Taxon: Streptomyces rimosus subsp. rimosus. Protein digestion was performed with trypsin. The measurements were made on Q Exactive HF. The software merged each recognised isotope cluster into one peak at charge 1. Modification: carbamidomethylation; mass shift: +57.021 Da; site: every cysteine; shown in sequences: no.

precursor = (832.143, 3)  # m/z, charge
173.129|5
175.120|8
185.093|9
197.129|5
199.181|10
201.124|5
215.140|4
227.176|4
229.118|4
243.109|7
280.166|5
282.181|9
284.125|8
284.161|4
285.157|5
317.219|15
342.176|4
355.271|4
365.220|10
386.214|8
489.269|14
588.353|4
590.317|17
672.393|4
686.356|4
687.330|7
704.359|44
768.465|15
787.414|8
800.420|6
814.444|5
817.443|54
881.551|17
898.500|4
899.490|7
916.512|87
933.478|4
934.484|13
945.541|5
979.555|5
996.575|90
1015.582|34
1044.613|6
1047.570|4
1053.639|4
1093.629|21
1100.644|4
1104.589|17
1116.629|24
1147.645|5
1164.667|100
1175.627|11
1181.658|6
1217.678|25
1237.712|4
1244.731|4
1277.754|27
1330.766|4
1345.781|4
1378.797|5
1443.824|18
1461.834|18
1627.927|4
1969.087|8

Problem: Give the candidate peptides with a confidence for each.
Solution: KLIENGLLDPALTTVVLNTGDGLK (confidence 99%)

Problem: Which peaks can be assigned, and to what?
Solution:
* 173.129 = internal TV-CO
* 197.129 = internal LT-H2O
* 199.181 = internal LI-CO
* 201.124 = internal TV
* 215.140 = internal LT
* 227.176 = internal LI
* 229.118 = internal LD
* 282.181 = internal PAL
* 284.125 = internal DPA
* 285.157 = internal NGL
* 317.219 = y3
* 355.271 = b3
* 489.269 = y5
* 590.317 = y6
* 687.330 = y7-NH3
* 704.359 = y7
* 768.465 = b7
* 800.420 = y8-NH3
* 817.443 = y8
* 881.551 = b8
* 898.500 = y9-H2O
* 899.490 = y9-NH3
* 916.512 = y9
* 979.555 = b9-NH3
* 996.575 = b9
* 1015.582 = y10
* 1093.629 = b10
* 1116.629 = y11
* 1147.645 = b11-NH3
* 1164.667 = b11
* 1217.678 = y12
* 1277.754 = b12
* 1330.766 = y13
* 1378.797 = b13
* 1461.834 = b14-H2O

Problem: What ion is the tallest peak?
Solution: The peak at m/z 1164.667 belongs to b11, i.e. the first 11 residues (KLIENGLLDPA), charge 1+.